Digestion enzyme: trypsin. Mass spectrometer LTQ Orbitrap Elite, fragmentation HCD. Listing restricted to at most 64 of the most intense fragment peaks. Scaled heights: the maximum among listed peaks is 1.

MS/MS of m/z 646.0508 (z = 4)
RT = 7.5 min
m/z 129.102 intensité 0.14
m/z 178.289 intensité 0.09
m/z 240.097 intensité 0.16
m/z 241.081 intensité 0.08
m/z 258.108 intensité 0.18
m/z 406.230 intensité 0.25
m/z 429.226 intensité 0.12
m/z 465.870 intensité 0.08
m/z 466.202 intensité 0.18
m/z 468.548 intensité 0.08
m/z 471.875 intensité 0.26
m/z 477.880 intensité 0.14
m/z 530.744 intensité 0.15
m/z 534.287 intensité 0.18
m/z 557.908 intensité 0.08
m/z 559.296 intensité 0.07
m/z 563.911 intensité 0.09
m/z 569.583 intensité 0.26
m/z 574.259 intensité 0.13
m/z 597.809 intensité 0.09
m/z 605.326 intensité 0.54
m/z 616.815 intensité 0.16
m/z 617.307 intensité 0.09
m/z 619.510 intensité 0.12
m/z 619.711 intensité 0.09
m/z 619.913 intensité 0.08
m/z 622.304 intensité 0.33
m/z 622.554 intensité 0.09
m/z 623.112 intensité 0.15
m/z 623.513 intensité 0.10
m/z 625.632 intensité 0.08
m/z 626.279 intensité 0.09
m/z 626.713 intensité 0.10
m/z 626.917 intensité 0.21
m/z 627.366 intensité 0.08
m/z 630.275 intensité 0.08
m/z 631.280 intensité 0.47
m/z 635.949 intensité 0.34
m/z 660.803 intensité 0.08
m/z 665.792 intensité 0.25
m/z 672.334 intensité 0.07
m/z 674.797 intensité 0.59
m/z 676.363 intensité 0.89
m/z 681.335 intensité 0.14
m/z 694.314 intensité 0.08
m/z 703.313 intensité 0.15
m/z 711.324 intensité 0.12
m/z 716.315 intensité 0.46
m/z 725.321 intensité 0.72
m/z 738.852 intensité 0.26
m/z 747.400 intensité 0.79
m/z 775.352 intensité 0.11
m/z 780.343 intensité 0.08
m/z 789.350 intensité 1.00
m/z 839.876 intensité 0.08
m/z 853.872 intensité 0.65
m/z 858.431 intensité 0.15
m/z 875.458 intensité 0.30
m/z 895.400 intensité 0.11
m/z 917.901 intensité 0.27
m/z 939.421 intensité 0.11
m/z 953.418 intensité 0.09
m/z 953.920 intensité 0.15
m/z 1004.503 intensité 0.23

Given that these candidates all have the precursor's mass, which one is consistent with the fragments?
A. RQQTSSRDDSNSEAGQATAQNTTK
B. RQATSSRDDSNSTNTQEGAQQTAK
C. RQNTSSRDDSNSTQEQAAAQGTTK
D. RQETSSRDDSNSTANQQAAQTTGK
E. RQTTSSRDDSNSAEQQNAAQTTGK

Answer: C
Ion types: b and y; matched: 0 for A, 0 for B, 19 for C, 6 for D and 6 for E.

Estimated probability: 99%
Assigned peaks:
129.102: y(1)-H2O
240.097: QE-H2O internal
258.108: QE internal
406.230: y(4)
429.226: y(9)-H2O++
530.744: b(9)++
534.287: y(5)
569.583: b(15)+++
574.259: b(10)++
605.326: y(6)
617.307: y(12)++
631.280: b(11)++
635.949: b(17)+++
665.792: b(12)-H2O++
674.797: b(12)++
676.363: y(7)
716.315: b(13)-H2O++
725.321: b(13)++
747.400: y(8)
780.343: b(14)-H2O++
789.350: b(14)++
853.872: b(15)++
858.431: y(9)-NH3
875.458: y(9)
917.901: b(16)++
953.418: b(17)++
953.920: b(17)++ 13C
1004.503: y(10)